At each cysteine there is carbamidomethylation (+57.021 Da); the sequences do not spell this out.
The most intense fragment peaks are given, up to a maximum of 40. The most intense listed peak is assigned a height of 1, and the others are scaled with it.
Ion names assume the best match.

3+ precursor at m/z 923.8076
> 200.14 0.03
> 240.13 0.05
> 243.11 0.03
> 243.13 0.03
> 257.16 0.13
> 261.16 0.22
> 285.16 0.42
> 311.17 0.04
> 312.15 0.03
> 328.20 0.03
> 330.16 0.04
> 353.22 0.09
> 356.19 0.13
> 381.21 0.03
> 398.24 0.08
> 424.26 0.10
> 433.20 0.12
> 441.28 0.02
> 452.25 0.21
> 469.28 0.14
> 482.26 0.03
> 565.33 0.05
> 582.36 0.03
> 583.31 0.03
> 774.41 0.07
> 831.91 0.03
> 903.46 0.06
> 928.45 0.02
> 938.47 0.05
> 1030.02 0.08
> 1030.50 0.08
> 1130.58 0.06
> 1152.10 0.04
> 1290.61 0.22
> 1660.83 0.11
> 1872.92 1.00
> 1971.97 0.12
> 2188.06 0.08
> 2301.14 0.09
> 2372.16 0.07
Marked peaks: 1872.92 (y(18)), 285.16 (b(3)), 1290.61 (y(12)), 261.16 (y(3)), 452.25 (b(5)-NH3), 469.28 (b(5)), 257.16 (a(3)), 1971.97 (y(19)), 433.20 (y(5)), 1660.83 (y(16)), 2301.14 (y(22)), 2188.06 (y(21)), 398.24 (b(4)), 1030.02 (y(20)^2+), 774.41 (y(8)), 2372.16 (y(23)), 1130.58 (y(11)), 903.46 (y(9)), 565.33 (b(6)-NH3), 330.16 (int. LES), 583.31 (int. PDGTLV), 582.36 (b(6)), 243.13 (int. LE), 312.15 (int. VPD), 381.21 (b(4)-NH3), 441.28 (a(5)), 928.45 (y(18)-NH3^2+)
Best candidate: GNILALESVPDGTLVCNIEKNVGDGGK
How sure: almost certain, 98%
Chemical formula: C117H197N33O42S
Mass error: -0.2 ppm
Explained intensity: 83%
Protein: Large ribosomal subunit protein uL2 (rpl2p, A0A060HNR3)
Residues: 92-118
Precursor neutral mass: 2768.401 Da

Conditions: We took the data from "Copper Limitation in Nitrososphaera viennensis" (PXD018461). The sample was prepared from Nitrososphaera viennensis EN76. Experimental condition: strain: EN76; material: cells; treatment: copper limitation (TETA chelator); time: 13 days; extract: TRIzol protein extract. Cleaved with trypsin. Measured on Q Exactive Plus. The software merged each recognised isotope cluster into one peak at charge 1.